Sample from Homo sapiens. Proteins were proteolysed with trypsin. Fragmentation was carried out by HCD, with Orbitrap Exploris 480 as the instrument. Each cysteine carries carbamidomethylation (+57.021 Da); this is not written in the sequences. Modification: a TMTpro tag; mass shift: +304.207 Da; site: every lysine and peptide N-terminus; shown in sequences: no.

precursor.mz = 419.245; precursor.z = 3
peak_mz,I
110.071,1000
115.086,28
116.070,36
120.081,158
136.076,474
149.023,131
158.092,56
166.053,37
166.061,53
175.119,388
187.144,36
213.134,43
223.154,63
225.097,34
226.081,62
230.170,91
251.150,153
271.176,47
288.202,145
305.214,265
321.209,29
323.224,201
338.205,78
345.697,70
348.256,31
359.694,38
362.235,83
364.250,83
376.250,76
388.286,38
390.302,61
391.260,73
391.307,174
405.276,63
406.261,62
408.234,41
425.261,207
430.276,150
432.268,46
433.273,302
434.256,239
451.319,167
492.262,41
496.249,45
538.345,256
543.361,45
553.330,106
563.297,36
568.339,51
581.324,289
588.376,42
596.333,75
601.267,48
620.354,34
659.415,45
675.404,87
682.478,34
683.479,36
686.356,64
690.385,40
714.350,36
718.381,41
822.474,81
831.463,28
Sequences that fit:
- EFHLHLR (0.99)
Molecular formula: C52[13C]7H91N15[15N]2O13 | Cleavages seen: 6 of 6 | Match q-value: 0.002 | Residues whose order the peaks leave open: none
Assignments: 110.07 imm(H), 120.08 imm(F), 158.09 y1-NH3, 175.12 y1, 213.13 y3++, 223.15 internal HL-CO, 251.15 internal HL, 271.18 y2-NH3, 288.20 y2, 305.21 whole tag, 338.21 y5++, 359.69 b3++, 406.26 a1, 408.23 y3-NH3, 425.26 y3, 434.26 b1, 538.35 y4, 553.33 a2, 581.32 b2, 675.40 y5, 690.39 a3, 718.38 b3, 822.47 y6, 831.46 b4